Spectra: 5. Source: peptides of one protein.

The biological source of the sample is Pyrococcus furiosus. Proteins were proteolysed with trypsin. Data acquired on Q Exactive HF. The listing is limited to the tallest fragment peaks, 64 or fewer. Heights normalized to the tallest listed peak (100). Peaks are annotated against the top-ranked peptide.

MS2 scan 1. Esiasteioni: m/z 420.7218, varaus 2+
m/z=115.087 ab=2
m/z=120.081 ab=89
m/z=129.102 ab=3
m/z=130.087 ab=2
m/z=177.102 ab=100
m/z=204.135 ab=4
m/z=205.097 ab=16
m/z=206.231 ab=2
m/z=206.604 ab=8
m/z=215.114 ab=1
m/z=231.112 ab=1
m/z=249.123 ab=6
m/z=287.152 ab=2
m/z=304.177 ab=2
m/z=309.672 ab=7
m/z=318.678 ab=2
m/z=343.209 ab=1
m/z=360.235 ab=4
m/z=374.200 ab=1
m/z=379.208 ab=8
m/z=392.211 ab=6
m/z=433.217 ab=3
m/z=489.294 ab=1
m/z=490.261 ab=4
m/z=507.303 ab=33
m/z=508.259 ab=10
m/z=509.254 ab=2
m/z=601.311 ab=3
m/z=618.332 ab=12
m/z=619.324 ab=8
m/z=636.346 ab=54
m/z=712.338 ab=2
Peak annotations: y2 +GK at 204.14 | y3 +R at 360.24 | y4 +F at 507.30 | y5 +E at 636.35 | y5++ at 318.68 | y6++ +F at 392.21 | b2 +GF at 205.10 | y1-H2O at 129.10 | y1-NH3 at 130.09 | y3-NH3 at 343.21 | y4-H2O at 489.29 | y5-H2O at 618.33 | y5-NH3 at 619.32 | y5-H2O++ at 309.67 | a2 at 177.10 | internal FR at 304.18 | internal EFR at 433.22 | imm(F) at 120.08
Ranking:
- GFEFRGK [very strong, 99%]

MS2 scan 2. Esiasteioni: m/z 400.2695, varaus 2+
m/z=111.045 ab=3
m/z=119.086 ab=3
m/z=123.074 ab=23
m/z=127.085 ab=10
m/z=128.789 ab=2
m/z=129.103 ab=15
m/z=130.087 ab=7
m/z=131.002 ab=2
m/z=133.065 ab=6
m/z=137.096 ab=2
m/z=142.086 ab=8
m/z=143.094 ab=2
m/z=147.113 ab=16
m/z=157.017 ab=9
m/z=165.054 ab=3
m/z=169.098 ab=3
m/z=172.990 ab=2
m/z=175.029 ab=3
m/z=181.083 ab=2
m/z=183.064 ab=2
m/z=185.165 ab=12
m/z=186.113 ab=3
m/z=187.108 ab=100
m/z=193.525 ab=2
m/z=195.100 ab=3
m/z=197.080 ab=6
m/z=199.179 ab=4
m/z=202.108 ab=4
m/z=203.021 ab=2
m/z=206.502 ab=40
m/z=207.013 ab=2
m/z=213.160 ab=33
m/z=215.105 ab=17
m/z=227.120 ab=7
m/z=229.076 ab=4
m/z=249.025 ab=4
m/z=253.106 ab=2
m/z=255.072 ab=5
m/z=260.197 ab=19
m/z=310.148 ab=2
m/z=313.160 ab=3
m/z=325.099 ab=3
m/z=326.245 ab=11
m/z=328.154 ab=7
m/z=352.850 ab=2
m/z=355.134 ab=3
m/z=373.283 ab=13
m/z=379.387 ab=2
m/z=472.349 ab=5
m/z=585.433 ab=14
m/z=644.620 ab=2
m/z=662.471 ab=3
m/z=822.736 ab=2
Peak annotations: y1 +K at 147.11 | y2 +L at 260.20 | y3 +I at 373.28 | y4 +V at 472.35 | y5 +L at 585.43 | b2 +DV at 215.11 | y1-H2O at 129.10 | y1-NH3 at 130.09 | a2 at 187.11 | internal VL-CO at 185.17 | internal VL at 213.16 | internal LVI at 326.25
Ranking:
- DVLVILK [very strong, 99%]

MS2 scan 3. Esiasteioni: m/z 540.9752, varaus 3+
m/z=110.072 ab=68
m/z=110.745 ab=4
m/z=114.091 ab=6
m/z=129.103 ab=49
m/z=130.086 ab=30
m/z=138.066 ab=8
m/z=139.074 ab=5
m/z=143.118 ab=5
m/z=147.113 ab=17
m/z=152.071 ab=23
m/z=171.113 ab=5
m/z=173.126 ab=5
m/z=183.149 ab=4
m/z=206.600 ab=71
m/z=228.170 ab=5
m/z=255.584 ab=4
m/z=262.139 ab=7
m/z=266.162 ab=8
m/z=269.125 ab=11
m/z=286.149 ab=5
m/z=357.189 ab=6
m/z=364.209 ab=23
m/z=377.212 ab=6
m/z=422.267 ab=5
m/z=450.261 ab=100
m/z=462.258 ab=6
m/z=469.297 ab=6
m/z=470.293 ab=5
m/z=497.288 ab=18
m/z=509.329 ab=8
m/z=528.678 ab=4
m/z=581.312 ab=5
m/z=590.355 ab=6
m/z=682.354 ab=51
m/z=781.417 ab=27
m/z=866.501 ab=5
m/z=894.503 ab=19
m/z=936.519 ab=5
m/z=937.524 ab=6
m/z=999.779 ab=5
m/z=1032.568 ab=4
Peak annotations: y1 +K at 147.11 | y2 +D at 262.14 | y4 +SL at 462.26 | y5 +K at 590.36 | y6++ +H at 364.21 | y8++ +VI at 470.29 | b3 +AER at 357.19 | b6 +PLD at 682.35 | b7 +V at 781.42 | b8 +I at 894.50 | y1-H2O at 129.10 | y1-NH3 at 130.09 | internal HK at 266.16 | imm(H) at 110.07
Ranking:
- AERPLDVIHKSLDK [very strong, 99%]

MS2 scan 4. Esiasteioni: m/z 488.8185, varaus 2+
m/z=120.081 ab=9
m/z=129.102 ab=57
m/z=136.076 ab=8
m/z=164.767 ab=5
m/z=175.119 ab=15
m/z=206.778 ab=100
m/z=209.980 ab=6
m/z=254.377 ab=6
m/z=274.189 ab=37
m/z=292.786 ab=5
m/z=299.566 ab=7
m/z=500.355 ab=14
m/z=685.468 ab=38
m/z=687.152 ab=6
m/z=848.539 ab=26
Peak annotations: y1 +R at 175.12 | y4 +IVI at 500.36 | y6 +GK at 685.47 | y7 +Y at 848.54 | imm(Y) at 136.08
Ranking:
- KYGKIVIR [very strong, 99%]

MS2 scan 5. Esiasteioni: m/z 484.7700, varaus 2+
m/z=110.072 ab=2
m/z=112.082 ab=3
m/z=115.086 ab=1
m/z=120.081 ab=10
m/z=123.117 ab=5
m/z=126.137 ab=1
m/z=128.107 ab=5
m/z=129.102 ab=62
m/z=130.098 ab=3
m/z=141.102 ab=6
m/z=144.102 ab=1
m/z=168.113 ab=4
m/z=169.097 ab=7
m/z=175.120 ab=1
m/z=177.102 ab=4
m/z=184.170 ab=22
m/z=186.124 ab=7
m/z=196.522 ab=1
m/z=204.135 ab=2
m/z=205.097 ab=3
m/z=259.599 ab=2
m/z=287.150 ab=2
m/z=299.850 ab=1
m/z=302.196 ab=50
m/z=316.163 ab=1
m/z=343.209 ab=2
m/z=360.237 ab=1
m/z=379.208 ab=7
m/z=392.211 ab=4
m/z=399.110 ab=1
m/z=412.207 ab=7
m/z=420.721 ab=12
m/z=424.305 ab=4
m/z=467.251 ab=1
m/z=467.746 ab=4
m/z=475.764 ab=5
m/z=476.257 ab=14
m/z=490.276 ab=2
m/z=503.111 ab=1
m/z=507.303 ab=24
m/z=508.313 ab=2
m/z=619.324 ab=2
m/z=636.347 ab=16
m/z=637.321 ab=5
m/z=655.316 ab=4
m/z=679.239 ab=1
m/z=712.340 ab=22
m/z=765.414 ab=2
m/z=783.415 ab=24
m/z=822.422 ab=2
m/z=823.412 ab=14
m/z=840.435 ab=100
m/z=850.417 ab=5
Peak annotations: y2 +GK at 204.14 | y3 +R at 360.24 | y4 +F at 507.30 | y5 +E at 636.35 | y6 +F at 783.42 | y6++ at 392.21 | y7 +G at 840.44 | y7++ at 420.72 | b2 +KG at 186.12 | b7 at 822.42 | y1-H2O at 129.10 | y3-NH3 at 343.21 | y4-NH3 at 490.28 | y5-NH3 at 619.32 | y7-NH3 at 823.41 | y7-NH3++ at 412.21 | b2-H2O at 168.11 | b2-NH3 at 169.10 | b3-NH3 at 316.16 | parent-H2O++ at 475.76 | parent-NH3++ at 476.26 | internal GF-CO at 177.10 | internal GF at 205.10 | imm(F) at 120.08
Ranking:
- KGFEFRGK [very strong, 99%]

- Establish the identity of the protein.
  Putative snRNP Sm-like protein (PF1542, Q8U0P4).

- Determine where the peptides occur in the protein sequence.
  AERPLDVIHKSLDK (2-15), DVLVILK (16-22), KGFEFRGK (23-30), GFEFRGK (24-30), KYGKIVIR (56-63).

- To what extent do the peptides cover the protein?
  A total of 37 of 76 residues (49%).